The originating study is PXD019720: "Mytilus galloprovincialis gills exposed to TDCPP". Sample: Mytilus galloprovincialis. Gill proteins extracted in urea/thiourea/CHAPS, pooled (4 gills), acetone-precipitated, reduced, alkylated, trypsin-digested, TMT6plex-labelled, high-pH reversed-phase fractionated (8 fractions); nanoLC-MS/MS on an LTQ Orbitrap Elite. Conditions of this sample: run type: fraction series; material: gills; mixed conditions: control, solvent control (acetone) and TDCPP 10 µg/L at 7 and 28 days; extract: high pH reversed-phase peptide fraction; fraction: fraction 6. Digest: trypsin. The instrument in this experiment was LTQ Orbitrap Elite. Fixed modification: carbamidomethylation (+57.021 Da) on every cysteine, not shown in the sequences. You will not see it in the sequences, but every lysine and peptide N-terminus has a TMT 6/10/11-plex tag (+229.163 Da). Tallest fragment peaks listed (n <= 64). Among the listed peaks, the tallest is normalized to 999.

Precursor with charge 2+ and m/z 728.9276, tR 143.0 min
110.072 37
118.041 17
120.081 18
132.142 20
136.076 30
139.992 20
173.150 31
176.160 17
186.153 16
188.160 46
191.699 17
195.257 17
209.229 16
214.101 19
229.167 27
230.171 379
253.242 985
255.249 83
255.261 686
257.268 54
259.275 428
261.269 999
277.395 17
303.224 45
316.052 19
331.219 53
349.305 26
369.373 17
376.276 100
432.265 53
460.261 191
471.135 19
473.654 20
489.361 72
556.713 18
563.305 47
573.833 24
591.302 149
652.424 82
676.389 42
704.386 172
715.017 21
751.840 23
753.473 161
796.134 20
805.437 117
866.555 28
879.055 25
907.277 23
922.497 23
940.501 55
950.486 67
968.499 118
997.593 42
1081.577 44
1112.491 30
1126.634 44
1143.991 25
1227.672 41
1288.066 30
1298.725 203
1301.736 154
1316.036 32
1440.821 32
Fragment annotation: immonium Y = 136.076, tag ion = 230.171, a1 = 303.224, b1 = 331.219, y1 = 376.276, a2 = 432.265, b2 = 460.261, y2 = 489.361, a3 = 563.305, b3 = 591.302, y3 = 652.424, a4 = 676.389, b4 = 704.386, y4 = 753.473, b5 = 805.437, y5 = 866.555, a6 = 940.501, b6-H2O = 950.486, b6 = 968.499, y6 = 997.593, b7 = 1081.577, y7 = 1126.634
Possible identities:
1) TEMLTYLK 0.99
PTMs: only the fixed ones
Chemical formula: C61[13C]8H115N11[15N]2O18S
Calculated monoisotopic mass: 1455.8413 Da
Error: -0.4 ppm
Intensity explained: 32%
Source protein: EF-hand domain-containing protein (MGAL_10B070001, A0A8B6GZJ6)
Position in protein: 145-152
Precursor neutral mass: 1455.841 Da
Order taken from the database: none